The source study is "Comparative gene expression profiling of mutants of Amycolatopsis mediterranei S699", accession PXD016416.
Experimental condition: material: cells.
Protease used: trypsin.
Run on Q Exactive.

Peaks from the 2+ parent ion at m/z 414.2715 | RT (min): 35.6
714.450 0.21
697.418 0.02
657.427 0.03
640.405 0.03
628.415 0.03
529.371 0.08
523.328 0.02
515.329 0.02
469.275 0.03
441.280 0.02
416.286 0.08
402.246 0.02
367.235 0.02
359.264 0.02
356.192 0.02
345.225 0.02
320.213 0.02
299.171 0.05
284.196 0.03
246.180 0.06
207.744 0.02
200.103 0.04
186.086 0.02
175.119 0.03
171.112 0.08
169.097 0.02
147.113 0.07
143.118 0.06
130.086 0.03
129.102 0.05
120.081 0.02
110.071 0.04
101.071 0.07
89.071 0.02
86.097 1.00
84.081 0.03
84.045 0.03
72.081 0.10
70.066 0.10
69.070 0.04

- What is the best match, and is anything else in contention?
  IGQLGLVK (confident, 99%)

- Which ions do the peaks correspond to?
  {"86.097": "immonium L/I", "714.450": "y7", "72.081": "immonium V", "529.371": "y5", "171.112": "b2", "416.286": "y4", "101.071": "immonium Q", "147.113": "y1", "246.180": "y2", "143.118": "a2", "299.171": "b3", "129.102": "y1-18", "284.196": "int(LGL)", "84.081": "immonium K-17", "469.275": "b5", "84.045": "immonium Q-17", "130.086": "y1-17", "657.427": "y6", "640.405": "y6-17", "441.280": "a5", "186.086": "int(GQ)", "359.264": "y3", "356.192": "int(GQLG)", "697.418": "y7-17"}

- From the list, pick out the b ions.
  b2, b3 and b5.

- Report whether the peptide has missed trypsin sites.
  No site was missed.

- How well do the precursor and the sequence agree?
  The calculated m/z comes out at 414.2711, for an error of +1.0 ppm.

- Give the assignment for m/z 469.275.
  What appears at m/z 469.275 is b5, namely the first 5 residues (IGQLG), charge 1+.